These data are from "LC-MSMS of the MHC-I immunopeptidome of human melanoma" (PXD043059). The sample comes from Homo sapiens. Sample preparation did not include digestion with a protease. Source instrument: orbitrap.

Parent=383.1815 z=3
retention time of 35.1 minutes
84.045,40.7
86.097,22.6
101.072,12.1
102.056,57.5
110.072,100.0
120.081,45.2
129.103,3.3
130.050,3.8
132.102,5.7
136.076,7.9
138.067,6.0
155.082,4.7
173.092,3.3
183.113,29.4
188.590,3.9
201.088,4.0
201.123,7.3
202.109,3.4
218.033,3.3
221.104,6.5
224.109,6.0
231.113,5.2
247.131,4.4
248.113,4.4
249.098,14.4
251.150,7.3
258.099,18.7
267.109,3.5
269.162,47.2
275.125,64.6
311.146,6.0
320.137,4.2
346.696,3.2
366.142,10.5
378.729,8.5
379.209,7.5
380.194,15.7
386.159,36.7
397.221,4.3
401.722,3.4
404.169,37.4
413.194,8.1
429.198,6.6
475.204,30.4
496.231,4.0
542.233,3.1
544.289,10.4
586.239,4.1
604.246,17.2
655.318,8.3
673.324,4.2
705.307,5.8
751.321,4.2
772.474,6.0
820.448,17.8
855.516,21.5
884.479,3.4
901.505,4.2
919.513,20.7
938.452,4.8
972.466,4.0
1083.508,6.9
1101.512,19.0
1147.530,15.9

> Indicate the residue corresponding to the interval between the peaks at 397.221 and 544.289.
The step is 147.068; phenylalanine (F) has residue mass 147.068 and matches it.

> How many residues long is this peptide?
Residue count: 9.

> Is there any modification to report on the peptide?
No modification to report.

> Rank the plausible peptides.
{"HHEAEFQHL": "confident"}

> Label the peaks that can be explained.
110.072 [immonium H] | 275.125 [b2] | 102.056 [immonium E] | 269.162 [y2] | 120.081 [immonium F] | 84.045 [immonium E-H2O] | 404.169 [b3] | 386.159 [b3-H2O] | 475.204 [b4] | 86.097 [immonium L/I] | 604.246 [b5] | 1147.530 [prec] | 380.194 [y3-NH3] | 249.098 [int(HE-H2O)] | 101.072 [immonium Q] | 544.289 [y4] | 655.318 [y5-H2O] | 413.194 [int(FQH)] | 379.209 [y3-H2O] | 251.150 [y2-H2O] | 138.067 [b2++] | 132.102 [y1] | 247.131 [a2] | 397.221 [y3] | 751.321 [b6] | 586.239 [b5-H2O] | 201.088 [int(EA)] | 267.109 [int(HE)] | 173.092 [int(EA-CO)] | 542.233 [int(EFQH)]